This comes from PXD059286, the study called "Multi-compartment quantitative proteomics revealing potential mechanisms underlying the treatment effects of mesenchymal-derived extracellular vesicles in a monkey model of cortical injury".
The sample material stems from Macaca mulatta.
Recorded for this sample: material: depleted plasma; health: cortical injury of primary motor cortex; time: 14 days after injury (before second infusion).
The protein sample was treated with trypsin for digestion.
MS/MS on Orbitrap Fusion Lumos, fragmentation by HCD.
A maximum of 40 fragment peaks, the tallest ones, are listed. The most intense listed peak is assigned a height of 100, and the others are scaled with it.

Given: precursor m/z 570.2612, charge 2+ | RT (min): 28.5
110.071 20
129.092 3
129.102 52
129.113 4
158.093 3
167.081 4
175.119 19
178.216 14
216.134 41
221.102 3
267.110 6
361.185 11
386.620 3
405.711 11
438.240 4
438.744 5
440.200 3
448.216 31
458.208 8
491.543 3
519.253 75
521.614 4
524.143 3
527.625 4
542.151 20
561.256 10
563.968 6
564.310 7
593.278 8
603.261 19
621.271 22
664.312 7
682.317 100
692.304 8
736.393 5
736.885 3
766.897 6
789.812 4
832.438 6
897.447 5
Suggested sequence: [-17.0265]-QMSKYASGER
Match probability: 0.99
Alternative assignments: none
Formula: C47H74N14O17S; Mass error: +0.1 ppm; Explained intensity: 68%; Backbone bonds with an ion: 7 of 9; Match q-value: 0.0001; Observed mass: 1138.508 Da; Stretches of unproven order: Q1-M2, G8-E9
Fragment ions: y1 +R 175.119, y3 +GE 361.185, y4 +S 448.216, y5 +A 519.253, y6 +Y 682.317, y7^2+ +K 405.711, y8 +S 897.447, b4 458.208, b5 +Y 621.271, b6 +A 692.304, y1-NH3 158.093, y6-H2O 664.312, b4-H2O 440.200, b5-H2O 603.261, a5 593.278, precursor-H2O^2+ 561.256, internal SK 216.134, R immonium 129.113